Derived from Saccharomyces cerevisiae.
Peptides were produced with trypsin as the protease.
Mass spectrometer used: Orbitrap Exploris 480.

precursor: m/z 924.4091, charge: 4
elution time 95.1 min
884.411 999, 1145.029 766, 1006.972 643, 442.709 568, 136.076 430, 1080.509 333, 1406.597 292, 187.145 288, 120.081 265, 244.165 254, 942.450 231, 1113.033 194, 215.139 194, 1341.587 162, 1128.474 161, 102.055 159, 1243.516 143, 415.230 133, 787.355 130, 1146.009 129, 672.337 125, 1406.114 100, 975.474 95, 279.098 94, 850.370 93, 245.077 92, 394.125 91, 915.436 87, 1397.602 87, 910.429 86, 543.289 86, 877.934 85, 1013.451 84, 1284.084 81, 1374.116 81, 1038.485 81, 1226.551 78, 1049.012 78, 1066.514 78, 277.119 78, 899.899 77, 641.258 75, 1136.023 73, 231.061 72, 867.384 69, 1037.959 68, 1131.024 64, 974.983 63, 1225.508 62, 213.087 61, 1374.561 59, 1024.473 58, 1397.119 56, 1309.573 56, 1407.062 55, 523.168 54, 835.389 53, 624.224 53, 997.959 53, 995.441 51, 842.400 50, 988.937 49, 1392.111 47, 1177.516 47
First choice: TLVGVSHTNEEVRNM[Oxidation]AEEFEYDDEPDEQGNPK (confidence 99%)
Mods: oxidation on M15
Chemical formula: C154H232N42O62S
Calculated monoisotopic mass: 3693.6013 Da
Precursor mass error: +1.6 ppm
Intensity explained: 81%
Observed mass: 3693.607 Da
Peak assignments:
102.055 → imm(E)
120.081 → imm(F)
136.076 → imm(Y)
187.145 → a2
213.087 → PD internal
215.139 → b2
231.061 → DD internal
244.165 → y2
245.077 → DE internal
277.119 → EF internal
279.098 → YD internal
394.125 → YDD internal
415.230 → y4
442.709 → y8 2+
523.168 → EYDD internal
543.289 → y5
672.337 → y6
787.355 → y7
842.400 → b15 2+
867.384 → y8-NH3
877.934 → b16 2+
884.411 → y8
942.450 → b17 2+
995.441 → y9-H2O
997.959 → b18-H2O 2+
1006.972 → b18 2+
1013.451 → y9
1080.509 → b19 2+
1128.474 → y10
1136.023 → b20-H2O 2+
1145.029 → b20 2+
1225.508 → y11-H2O
1226.551 → b21 2+
1243.516 → y11
1284.084 → b22 2+
1341.587 → b23 2+
1397.119 → b24-H2O 2+
1397.602 → b24-NH3 2+
1406.114 → b24 2+
1406.597 → y12